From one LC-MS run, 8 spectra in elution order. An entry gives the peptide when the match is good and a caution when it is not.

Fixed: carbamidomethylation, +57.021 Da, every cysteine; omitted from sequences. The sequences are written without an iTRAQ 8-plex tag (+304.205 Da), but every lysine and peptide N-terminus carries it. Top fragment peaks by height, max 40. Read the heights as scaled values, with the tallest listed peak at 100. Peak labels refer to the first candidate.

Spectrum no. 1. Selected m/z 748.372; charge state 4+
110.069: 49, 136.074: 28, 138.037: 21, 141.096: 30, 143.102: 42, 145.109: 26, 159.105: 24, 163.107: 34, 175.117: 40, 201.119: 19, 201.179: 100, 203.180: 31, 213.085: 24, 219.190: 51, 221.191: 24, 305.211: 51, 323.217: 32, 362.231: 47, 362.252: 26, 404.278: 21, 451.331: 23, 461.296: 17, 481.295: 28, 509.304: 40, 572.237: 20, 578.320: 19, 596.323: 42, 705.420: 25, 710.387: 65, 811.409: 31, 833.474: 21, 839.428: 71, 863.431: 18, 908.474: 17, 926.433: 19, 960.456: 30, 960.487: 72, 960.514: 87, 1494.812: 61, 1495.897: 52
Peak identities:
m/z 175.12: y1
m/z 863.43: y7
m/z 960.49: y8
m/z 362.23: b1
m/z 509.30: b2
m/z 596.32: b3
m/z 710.39: b4
m/z 839.43: b5
m/z 578.32: b3-H2O
m/z 572.24: internal-PDMEV
m/z 705.42: internal-GNTK
m/z 305.21: intact tag
Best hit: GFSNESNASQGNTKPDMEVITR
Estimated confidence: high
Runners-up: none close
Matched intensity: 34%
Bond coverage: 8 of 21
Protein: Saccharopine dehydrogenase NADP binding domain-containing protein (Ahy_A04g017594, A0A445DBJ9)
Order not fixed by the main ion series: S6-K14, D16-T21

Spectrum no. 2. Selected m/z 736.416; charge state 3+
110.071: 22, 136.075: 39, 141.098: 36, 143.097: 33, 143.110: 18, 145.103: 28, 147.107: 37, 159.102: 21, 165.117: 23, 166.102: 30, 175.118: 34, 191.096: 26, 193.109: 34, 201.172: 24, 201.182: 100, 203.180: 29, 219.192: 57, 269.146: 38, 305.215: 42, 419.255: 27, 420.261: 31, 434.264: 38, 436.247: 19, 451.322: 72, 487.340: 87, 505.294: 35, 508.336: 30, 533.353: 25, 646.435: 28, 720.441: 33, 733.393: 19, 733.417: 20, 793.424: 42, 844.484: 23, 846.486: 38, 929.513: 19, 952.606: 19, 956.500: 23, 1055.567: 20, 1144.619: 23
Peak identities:
m/z 175.12: y1
m/z 793.42: y7
m/z 956.50: y8
m/z 1055.57: y9
m/z 952.61: b4
m/z 533.35: b5(2+)
m/z 136.08: Y immonium
m/z 305.22: intact tag
Best hit: KTGGISVYPFTSSVR
Estimated confidence: high
Runners-up: none close
Matched intensity: 18%
Bond coverage: 6 of 14
Order not fixed by the main ion series: K1-G4, P9-V14

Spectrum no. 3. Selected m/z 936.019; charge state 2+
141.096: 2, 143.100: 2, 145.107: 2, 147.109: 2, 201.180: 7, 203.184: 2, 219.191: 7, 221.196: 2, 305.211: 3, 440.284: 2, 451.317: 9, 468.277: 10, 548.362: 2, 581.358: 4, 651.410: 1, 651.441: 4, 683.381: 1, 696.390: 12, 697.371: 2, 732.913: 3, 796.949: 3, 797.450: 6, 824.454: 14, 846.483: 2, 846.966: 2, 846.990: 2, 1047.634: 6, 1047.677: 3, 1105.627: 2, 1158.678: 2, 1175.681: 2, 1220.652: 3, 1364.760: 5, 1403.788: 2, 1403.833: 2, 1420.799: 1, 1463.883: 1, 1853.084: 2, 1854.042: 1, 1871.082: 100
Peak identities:
m/z 451.32: y1
m/z 651.44: y3
m/z 440.28: y5(2+)
m/z 1047.63: y7
m/z 1175.68: y8
m/z 1403.79: y10
m/z 468.28: b1
m/z 581.36: b2
m/z 696.39: b3
m/z 824.45: b4
m/z 1105.63: b7
m/z 1220.65: b8
m/z 1158.68: y8-NH3
m/z 1871.08: prec
m/z 305.21: intact tag
Best hit: YLDQPALDTVK
Estimated confidence: very high
Runners-up: none close
Matched intensity: 72%
Bond coverage: 8 of 10
Order not fixed by the main ion series: P5-A6, T9-V10

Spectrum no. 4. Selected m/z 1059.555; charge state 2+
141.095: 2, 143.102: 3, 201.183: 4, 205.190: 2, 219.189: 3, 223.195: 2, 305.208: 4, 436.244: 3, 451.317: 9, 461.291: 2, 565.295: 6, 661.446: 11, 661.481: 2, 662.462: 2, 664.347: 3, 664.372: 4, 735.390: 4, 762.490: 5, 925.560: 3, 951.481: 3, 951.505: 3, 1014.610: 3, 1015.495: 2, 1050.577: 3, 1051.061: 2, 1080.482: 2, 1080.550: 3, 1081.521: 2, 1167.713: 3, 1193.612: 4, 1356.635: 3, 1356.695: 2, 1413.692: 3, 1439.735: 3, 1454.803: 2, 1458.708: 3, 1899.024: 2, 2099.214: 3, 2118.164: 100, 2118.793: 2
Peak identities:
m/z 451.32: y1
m/z 661.45: y3
m/z 762.49: y4
m/z 925.56: y5
m/z 1167.71: y7
m/z 1454.80: y10
m/z 565.30: b2
m/z 664.37: b3
m/z 735.39: b4
m/z 951.48: b6
m/z 1193.61: b8
m/z 1050.58: prec-H2O(2+)
m/z 1051.06: prec-NH3(2+)
m/z 2118.16: prec
Best hit: MEVATDELYTPIK
Estimated confidence: very high
Runners-up: none close
Matched intensity: 70%
Bond coverage: 8 of 12
Protein: inorganic diphosphatase (Ahy_A02g005783, A0A445E8D9)
Order not fixed by the main ion series: M1-E2, T5-D6, E7-L8, P11-I12

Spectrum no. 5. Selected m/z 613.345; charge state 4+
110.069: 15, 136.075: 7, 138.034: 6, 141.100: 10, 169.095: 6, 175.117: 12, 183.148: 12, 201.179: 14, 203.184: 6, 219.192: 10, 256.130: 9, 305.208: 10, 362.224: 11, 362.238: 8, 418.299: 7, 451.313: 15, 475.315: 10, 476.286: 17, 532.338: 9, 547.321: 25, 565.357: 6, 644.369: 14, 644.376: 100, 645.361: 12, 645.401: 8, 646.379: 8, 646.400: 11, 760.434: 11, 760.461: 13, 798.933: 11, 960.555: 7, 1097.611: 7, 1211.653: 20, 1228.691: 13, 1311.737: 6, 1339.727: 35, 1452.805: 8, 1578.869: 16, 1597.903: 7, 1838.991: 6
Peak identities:
m/z 175.12: y1
m/z 476.29: y4
m/z 547.32: y5
m/z 644.38: y6
m/z 362.24: b1
m/z 475.32: b2
m/z 532.34: b3
m/z 760.46: b5
m/z 960.56: b7
m/z 1097.61: b8
m/z 1211.65: b9
m/z 1339.73: b10
m/z 1452.81: b11
m/z 798.93: b13(2+)
m/z 1578.87: b13-H2O
m/z 169.10: internal-PA
m/z 256.13: internal-PAS
m/z 110.07: H immonium
Best hit: GIGLDLSHNQLSGPIPASLTR
Estimated confidence: very high
Runners-up: none close
Matched intensity: 61%
Bond coverage: 14 of 20
Protein: Leucine-rich repeat-containing N-terminal plant-type domain-containing protein (Ahy_B06g080174, A0A444YHE1)
Order not fixed by the main ion series: L4-D5, L6-S7, S12-G13, P14-I15, S18-T20

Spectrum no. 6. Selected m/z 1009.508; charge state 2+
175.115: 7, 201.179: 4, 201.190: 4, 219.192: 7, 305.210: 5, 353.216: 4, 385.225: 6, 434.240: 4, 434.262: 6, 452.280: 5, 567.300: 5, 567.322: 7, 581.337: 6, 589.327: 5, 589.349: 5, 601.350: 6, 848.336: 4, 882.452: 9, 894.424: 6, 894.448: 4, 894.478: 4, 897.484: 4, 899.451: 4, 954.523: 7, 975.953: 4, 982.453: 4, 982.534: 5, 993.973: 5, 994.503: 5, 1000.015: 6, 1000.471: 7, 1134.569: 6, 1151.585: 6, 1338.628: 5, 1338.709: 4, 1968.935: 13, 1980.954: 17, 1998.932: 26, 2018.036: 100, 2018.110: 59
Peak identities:
m/z 589.33: y5
m/z 1134.57: y10
m/z 1338.63: y12
m/z 434.26: b1
m/z 2018.04: prec
Best hit: EFVGFSTELDESVVR
Estimated confidence: high
Runners-up: none close
Matched intensity: 30%
Bond coverage: 4 of 14
Protein: FAD-dependent oxidoreductase domain-containing protein 1 (Ahy_A07g035284, A0A445CDS4)
Order not fixed by the main ion series: F2-V3, G4-F5, S6-D10, E11-R15

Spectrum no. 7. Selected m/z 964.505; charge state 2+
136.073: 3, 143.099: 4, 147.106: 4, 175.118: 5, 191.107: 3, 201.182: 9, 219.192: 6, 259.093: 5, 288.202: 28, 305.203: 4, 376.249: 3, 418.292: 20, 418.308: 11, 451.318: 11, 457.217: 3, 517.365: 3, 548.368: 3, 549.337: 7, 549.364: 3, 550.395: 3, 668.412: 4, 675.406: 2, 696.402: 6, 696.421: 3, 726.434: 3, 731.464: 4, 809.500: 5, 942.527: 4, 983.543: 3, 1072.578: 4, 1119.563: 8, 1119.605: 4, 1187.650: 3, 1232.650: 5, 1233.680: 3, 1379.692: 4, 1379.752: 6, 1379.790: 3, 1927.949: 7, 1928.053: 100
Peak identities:
m/z 175.12: y1
m/z 288.20: y2
m/z 1119.56: y11
m/z 1232.65: y12
m/z 1379.69: y13
m/z 418.29: b1
m/z 549.34: b2
m/z 696.40: b3
m/z 809.50: b4
m/z 668.41: a3
m/z 1928.05: prec
Best hit: LMFLTETGAGSLDLR
Estimated confidence: high
Runners-up: none close
Matched intensity: 60%
Bond coverage: 6 of 14
Protein: Uncharacterized protein (Ahy_B06g086101, A0A444YWS5)
Order not fixed by the main ion series: T5-D13

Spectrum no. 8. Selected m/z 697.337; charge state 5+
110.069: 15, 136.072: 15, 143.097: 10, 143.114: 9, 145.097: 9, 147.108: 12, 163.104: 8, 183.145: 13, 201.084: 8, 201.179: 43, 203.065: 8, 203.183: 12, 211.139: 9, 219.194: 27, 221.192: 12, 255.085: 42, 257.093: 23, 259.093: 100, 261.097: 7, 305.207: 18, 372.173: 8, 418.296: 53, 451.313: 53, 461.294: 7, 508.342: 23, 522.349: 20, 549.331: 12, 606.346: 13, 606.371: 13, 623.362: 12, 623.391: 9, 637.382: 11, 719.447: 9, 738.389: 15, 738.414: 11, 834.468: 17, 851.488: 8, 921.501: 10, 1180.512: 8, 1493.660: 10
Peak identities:
m/z 451.31: y1
m/z 522.35: y2
m/z 637.38: y3
m/z 418.30: b1
m/z 549.33: b2
m/z 606.37: b3
m/z 719.45: b4
m/z 834.47: b5
m/z 921.50: b6
m/z 110.07: H immonium
Best hit: LMGLDSPLLSTIHHMMDM(+15.99)SDDNADAK
Estimated confidence: very low
Runners-up: LMGLDSPLLSTIHHMM(+15.99)DMSDDNADAK, very low; LMGLDSPLLSTIHHM(+15.99)MDMSDDNADAK, very low
Localization is not certain.

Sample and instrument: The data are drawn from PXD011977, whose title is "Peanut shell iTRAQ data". The sample material stems from Arachis hypogaea. Sample details: run type: fraction series; material: shell; extract: high-pH reversed-phase peptide fraction; itraq channels: mixed treatment conditions. For digestion, trypsin was used. Instrument of acquisition: TripleTOF 5600.